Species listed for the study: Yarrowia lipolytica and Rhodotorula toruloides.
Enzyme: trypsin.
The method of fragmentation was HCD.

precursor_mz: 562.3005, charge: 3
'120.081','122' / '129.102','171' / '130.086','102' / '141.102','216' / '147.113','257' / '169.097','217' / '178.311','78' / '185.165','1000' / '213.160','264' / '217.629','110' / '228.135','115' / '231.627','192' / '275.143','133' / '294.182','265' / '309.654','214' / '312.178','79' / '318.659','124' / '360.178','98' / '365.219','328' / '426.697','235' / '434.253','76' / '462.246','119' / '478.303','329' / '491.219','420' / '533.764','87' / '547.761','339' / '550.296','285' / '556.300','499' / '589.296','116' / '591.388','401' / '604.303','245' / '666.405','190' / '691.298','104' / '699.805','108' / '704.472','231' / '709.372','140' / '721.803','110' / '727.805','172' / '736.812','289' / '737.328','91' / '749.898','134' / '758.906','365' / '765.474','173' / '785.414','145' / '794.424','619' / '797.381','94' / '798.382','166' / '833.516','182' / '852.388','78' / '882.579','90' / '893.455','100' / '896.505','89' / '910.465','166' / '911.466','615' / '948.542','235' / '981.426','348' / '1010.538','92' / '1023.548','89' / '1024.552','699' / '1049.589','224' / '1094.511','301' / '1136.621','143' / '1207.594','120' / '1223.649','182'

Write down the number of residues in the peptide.
Peptide length = 16 residues.

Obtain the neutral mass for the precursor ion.
In daltons, 1683.880, from (m/z − 1.00728) × 3.

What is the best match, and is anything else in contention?
PAVGHSSTDELLIAFK (confidence 0.99)

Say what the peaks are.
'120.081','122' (F immonium) / '129.102','171' (y1-H2O+) / '130.086','102' (y1-NH3+) / '141.102','216' (a2+) / '147.113','257' (y1+) / '169.097','217' (b2+) / '178.311','78' (n/a) / '185.165','1000' (n/a) / '213.160','264' (n/a) / '217.629','110' (n/a) / '228.135','115' (int AVG) / '231.627','192' (b5++) / '275.143','133' (b6++) / '294.182','265' (y2+) / '309.654','214' (b7-H2O++) / '312.178','79' (n/a) / '318.659','124' (b7++) / '360.178','98' (b8-H2O++) / '365.219','328' (y3+) / '426.697','235' (b9++) / '434.253','76' (a5+) / '462.246','119' (b5+) / '478.303','329' (y4+) / '491.219','420' (b10++) / '533.764','87' (n/a) / '547.761','339' (b11++) / '550.296','285' (n/a) / '556.300','499' (precursor-H2O+++) / '589.296','116' (n/a) / '591.388','401' (y5+) / '604.303','245' (b12++) / '666.405','190' (n/a) / '691.298','104' (n/a) / '699.805','108' (n/a) / '704.472','231' (y6+) / '709.372','140' (y13++) / '721.803','110' (n/a) / '727.805','172' (n/a) / '736.812','289' (n/a) / '737.328','91' (n/a) / '749.898','134' (y14-H2O++) / '758.906','365' (y14++) / '765.474','173' (n/a) / '785.414','145' (y15-H2O++) / '794.424','619' (y15++) / '797.381','94' (n/a) / '798.382','166' (n/a) / '833.516','182' (y7+) / '852.388','78' (b9+) / '882.579','90' (n/a) / '893.455','100' (n/a) / '896.505','89' (n/a) / '910.465','166' (n/a) / '911.466','615' (n/a) / '948.542','235' (y8+) / '981.426','348' (b10+) / '1010.538','92' (n/a) / '1023.548','89' (n/a) / '1024.552','699' (n/a) / '1049.589','224' (y9+) / '1094.511','301' (b11+) / '1136.621','143' (y10+) / '1207.594','120' (b12+) / '1223.649','182' (y11+)

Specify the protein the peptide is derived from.
Cytochrome b-c1 complex subunit 2, mitochondrial (FGENESH: predicted gene_17.68, A0A0K3CP13, Rhodotorula toruloides), residues 249 to 264; the same sequence is also encoded elsewhere (other genes: 3).

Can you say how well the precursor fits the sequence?
The mass error is -2.1 ppm, as the calculated m/z is 562.3017.

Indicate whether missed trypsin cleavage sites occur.
No, none.

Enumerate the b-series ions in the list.
b2, b5, b6, b7, b9, b10, b11 and b12.